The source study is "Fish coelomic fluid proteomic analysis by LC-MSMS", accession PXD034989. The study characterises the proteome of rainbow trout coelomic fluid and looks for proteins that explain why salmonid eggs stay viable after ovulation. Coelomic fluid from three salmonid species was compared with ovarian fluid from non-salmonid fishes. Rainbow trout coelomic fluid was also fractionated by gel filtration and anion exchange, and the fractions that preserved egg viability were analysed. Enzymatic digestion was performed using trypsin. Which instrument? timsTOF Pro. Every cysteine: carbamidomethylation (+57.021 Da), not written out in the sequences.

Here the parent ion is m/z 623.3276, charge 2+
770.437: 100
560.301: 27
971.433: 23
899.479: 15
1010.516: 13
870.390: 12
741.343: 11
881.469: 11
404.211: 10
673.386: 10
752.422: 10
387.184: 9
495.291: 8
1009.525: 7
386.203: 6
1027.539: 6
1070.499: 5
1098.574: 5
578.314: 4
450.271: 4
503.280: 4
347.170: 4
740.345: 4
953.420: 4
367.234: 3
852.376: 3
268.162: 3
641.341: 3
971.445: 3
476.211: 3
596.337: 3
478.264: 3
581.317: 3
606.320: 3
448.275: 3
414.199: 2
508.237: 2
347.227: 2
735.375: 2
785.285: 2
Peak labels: 404.211 = y3, 503.280 = y4, 560.301 = y5, 673.386 = y6, 770.437 = y7, 899.479 = y8, 1027.539 = y9, 1098.574 = y10, 347.170 = b3, 476.211 = b4, 386.203 = y3-H2O, 387.184 = y3-NH3, 752.422 = y7-H2O, 881.469 = y8-H2O, 1009.525 = y9-H2O, 1010.516 = y9-NH3, 268.162 = internal-PLG, 367.234 = internal-PLGV, 414.199 = internal-GVQE, 495.291 = internal-PLGVQ
Possible sequences:
* FAQEPLGVQEK (very strong)
PTMs: none | Elemental formula: C56H88N14O18 | Error: +0.4 ppm | Intensity explained: 72% | Neutral mass: 1244.641 Da | Residues whose order the peaks leave open: Q9-K11